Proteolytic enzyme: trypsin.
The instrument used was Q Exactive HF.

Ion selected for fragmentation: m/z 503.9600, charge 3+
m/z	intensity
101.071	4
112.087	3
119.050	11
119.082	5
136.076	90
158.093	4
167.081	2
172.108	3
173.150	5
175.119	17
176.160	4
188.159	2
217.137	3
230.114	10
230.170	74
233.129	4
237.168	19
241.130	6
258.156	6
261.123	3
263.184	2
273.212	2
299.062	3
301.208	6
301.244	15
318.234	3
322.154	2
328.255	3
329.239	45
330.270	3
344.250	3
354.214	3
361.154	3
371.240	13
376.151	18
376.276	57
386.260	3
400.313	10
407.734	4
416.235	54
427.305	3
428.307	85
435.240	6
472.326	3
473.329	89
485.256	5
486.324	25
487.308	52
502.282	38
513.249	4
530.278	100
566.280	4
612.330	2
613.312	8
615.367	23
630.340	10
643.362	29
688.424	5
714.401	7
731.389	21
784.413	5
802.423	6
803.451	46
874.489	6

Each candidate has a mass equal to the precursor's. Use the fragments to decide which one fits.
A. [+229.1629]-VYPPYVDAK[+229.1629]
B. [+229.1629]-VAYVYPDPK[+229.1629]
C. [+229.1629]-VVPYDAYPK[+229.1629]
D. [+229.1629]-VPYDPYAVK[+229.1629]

Final answer: C, [+229.1629]-VVPYDAYPK[+229.1629]. Compare the matched b and y ions: 2 for A, 4 for B, 8 for C and 2 for D.

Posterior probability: 0.90
Peak labels: 376.276 = y1, 473.329 = y2, 237.168 = y2++, 329.239 = b1, 428.307 = b2, 688.424 = b4, 803.451 = b5, 874.489 = b6, 301.244 = a1, 400.313 = a2, 233.129 = internal-PY-CO, 261.123 = internal-PY, 376.151 = internal-PYD, 136.076 = Y immonium, 230.170 = intact tag